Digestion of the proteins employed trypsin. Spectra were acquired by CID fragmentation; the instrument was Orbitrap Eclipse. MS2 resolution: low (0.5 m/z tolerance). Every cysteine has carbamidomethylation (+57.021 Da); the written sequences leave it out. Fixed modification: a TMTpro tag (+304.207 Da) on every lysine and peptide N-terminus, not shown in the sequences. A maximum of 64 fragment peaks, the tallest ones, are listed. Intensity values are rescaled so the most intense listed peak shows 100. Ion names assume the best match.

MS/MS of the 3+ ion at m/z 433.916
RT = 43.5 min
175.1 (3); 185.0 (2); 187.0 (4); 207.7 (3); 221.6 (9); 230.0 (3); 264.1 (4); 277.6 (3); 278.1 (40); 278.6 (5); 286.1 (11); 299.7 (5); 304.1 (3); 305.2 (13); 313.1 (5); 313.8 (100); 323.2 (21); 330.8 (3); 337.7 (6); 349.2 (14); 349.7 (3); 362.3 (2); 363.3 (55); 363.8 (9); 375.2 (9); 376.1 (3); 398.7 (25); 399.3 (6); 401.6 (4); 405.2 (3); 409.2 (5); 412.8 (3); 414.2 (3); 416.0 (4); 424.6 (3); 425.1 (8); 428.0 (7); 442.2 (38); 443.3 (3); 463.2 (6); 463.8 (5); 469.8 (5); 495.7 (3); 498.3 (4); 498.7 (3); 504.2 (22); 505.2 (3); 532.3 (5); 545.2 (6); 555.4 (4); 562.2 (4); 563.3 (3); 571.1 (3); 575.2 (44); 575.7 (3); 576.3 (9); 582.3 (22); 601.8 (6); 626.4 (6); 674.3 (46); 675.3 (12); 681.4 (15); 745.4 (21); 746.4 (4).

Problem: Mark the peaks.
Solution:
175.1  y1 +R
304.1  y2 +E
375.2  y3 +A
504.2  y4 +E
575.2  y5 +A
674.3  y6 +V
337.7  y6++
745.4  y7 +A
442.2  b1 +H
221.6  b1++
555.4  b2 +L
278.1  b2++
626.4  b3 +A
313.8  b3++
363.3  b4++ +V
398.7  b5++ +A
463.2  b6++ +E
498.7  b7++ +A
286.1  y2-H2O
414.2  a1
376.1  y3 13C
443.3  b1 13C
505.2  y4 13C
675.3  y6 13C
746.4  y7 13C

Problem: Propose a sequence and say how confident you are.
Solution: HLAVAEAER
Confidence: 0.99

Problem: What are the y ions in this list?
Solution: y1, y2, y3, y4, y5, y6 and y7.